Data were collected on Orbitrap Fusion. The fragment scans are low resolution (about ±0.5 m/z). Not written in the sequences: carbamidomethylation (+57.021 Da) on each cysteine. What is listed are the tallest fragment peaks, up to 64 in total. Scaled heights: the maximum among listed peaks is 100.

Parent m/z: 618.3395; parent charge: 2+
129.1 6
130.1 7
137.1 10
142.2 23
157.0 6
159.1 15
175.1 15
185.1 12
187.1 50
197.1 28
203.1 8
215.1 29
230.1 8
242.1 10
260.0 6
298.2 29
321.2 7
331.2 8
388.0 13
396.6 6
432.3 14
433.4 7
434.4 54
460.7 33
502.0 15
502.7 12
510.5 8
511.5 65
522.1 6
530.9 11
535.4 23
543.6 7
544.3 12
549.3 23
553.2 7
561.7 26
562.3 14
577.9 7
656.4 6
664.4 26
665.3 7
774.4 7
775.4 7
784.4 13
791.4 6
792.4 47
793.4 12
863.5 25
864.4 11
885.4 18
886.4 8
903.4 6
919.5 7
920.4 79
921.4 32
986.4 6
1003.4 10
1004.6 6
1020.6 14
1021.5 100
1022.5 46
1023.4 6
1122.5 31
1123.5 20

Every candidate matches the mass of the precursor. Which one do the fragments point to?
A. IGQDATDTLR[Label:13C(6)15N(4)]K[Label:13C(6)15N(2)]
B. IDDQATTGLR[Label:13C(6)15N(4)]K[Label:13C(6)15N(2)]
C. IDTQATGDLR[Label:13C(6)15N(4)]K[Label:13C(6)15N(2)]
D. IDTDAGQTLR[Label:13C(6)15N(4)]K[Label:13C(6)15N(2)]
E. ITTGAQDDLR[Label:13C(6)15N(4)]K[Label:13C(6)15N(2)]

Option: E; peptide: ITTGAQDDLR[Label:13C(6)15N(4)]K[Label:13C(6)15N(2)]. Matched b and y ions by option: 5 for A, 5 for B, 5 for C, 7 for D and 15 for E.

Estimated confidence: near certain
Fragment matches: 321.2 (y2) | 434.4 (y3) | 549.3 (y4) | 664.4 (y5) | 792.4 (y6) | 396.6 (y6²⁺) | 863.5 (y7) | 432.3 (y7²⁺) | 920.4 (y8) | 460.7 (y8²⁺) | 1021.5 (y9) | 511.5 (y9²⁺) | 1122.5 (y10) | 561.7 (y10²⁺) | 215.1 (b2) | 137.1 (y1-H2O) | 775.4 (y6-NH3) | 903.4 (y8-NH3) | 1003.4 (y9-H2O) | 197.1 (b2-H2O) | 298.2 (b3-H2O) | 784.4 (b8-H2O) | 187.1 (a2) | 544.3 (a6) | 665.3 (y5 iso1) | 793.4 (y6 iso1) | 864.4 (y7 iso1) | 921.4 (y8 iso1) | 1004.6 (y9-H2O iso1) | 1022.5 (y9 iso1) | 1123.5 (y10 iso1)